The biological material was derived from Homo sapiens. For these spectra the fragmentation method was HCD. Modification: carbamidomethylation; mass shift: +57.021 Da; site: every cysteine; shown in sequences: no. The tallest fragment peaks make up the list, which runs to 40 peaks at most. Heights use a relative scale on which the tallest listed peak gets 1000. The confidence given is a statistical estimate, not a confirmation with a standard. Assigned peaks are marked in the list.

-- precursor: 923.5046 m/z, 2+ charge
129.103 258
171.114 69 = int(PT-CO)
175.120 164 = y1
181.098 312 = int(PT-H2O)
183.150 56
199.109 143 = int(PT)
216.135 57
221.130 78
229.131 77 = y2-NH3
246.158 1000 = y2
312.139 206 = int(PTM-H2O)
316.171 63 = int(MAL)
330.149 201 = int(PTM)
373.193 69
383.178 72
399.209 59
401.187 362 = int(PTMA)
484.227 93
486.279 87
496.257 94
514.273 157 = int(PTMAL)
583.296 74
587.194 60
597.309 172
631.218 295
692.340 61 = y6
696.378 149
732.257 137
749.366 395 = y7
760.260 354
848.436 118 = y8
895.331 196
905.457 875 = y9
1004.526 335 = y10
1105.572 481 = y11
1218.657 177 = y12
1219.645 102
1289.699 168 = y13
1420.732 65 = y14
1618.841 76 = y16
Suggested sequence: KVPTMALTVGVGTVMDAR
P(correct): 99%
Runners-up: none
Elemental formula: C79H140N22O24S2 | Theoretical neutral mass: 1844.9852 Da | Cleavages seen: 12 of 17 | Measured neutral mass: 1844.995 Da | Order not shown by the fragments: K1-V2, P3-T4, T13-D16